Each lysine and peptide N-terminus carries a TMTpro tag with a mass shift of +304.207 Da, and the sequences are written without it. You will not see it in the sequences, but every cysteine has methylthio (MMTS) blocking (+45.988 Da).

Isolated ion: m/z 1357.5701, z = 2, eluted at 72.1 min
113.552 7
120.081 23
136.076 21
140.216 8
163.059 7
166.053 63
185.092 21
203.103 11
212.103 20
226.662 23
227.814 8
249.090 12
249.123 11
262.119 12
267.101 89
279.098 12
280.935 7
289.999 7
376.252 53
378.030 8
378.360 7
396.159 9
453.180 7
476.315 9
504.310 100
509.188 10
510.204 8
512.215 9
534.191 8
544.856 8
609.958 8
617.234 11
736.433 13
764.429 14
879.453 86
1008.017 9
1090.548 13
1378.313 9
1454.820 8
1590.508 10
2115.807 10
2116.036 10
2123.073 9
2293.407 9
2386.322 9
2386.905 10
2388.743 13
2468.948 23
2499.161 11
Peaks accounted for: 120.08 imm F; 136.08 imm Y; 166.05 y(1); 203.10 y(2)-CH4SO; 212.10 int(PN); 249.09 y(2)-H2O; 249.12 int(FT); 262.12 int(NF); 267.10 y(2); 279.10 int(YD); 376.25 b(1); 396.16 y(3)-H2O; 453.18 y(4)-H2O; 476.32 a(2); 504.31 b(2); 509.19 int(YDET); 510.20 y(5)-H2O; 736.43 a(4); 764.43 b(4); 879.45 b(5); 1090.55 b(7)
Proposed peptide: AQPYDPNFYDETYDYGGFTM[+15.9949]
Estimated probability: 90%
Runners-up: none in contention
Modified residues: oxidation on M20; Calculated monoisotopic mass: 2713.1491 Da; Precursor mass error: -8.6 ppm; Matched intensity: 68%; Backbone bonds with an ion: 7 of 19; Precursor neutral mass: 2713.126 Da; Cleavage: one end was not made by the enzyme

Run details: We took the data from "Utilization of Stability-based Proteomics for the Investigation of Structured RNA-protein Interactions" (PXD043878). Derived from Homo sapiens. Sample details: strain: LNCaP; material: nuclear lysate. Enzymatic digestion was performed using trypsin. Fragment spectra were generated by HCD and measured on Orbitrap Exploris 480.